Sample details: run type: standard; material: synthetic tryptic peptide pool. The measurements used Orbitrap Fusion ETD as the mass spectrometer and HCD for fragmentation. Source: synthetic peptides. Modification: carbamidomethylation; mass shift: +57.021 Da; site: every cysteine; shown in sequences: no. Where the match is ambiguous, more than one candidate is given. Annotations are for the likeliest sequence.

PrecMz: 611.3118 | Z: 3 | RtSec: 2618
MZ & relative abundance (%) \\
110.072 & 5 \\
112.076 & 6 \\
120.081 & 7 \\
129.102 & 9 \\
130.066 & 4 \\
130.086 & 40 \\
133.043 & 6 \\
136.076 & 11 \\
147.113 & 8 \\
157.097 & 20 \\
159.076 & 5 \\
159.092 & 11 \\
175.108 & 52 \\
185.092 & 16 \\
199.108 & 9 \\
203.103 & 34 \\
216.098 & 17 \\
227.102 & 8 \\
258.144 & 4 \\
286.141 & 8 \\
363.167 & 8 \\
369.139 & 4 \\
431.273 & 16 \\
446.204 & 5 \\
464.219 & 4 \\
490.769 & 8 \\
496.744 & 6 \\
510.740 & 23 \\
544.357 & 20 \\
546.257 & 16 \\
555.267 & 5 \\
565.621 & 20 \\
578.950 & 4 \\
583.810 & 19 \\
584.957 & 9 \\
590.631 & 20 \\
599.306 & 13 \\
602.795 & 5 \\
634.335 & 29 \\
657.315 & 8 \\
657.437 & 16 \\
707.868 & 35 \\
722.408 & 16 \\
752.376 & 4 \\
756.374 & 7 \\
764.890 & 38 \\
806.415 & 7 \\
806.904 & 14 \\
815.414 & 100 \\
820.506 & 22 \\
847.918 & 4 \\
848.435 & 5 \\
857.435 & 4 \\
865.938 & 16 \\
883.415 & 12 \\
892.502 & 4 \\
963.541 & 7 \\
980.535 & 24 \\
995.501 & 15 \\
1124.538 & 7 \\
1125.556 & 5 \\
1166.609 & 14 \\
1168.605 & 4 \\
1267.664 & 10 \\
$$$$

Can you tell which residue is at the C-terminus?
That is lysine (K).

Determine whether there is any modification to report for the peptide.
Modifications to report: none.

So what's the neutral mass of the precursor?
Mass (neutral) 1830.914 Da, computed as (m/z − 1.00728) × 3.

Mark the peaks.
y1 +K	147.113
y3 +RQ	431.273
y4 +L	544.357
y5 +L	657.437
y6 +Y	820.506
y7 +C	980.535
y7(2+)	490.769
y8 +W	1166.609
y8(2+)	583.810
y9 +T	1267.664
y9(2+)	634.335
y10(2+) +F	707.868
y11(2+) +N	764.890
y12(2+) +T	815.414
y13(2+) +T	865.938
b2 +TT	203.103
y1-H2O	129.102
y1-NH3	130.086
y2-NH3	258.144
y11-NH3(2+)	756.374
y12-H2O(2+)	806.415
y12-NH3(2+)	806.904
b2-H2O	185.092
b3-H2O	286.141
a2	175.108
internal-TN	216.098
internal-TNF	363.167
internal-TTNF	464.219
F immonium	120.081
C(cam) immonium	133.043
Y immonium	136.076
W immonium	159.092

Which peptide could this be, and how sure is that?
TTTNFTWCYLLRQK (confident, 99%)

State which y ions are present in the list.
y1, y3, y4, y5, y6, y7, y8, y9, y10, y11, y12 and y13.

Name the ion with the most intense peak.
m/z 815.414 is due to y12(2+), that is, the last 12 residues (TNFTWCYLLRQK), charge 2+.

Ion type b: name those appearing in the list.
b2.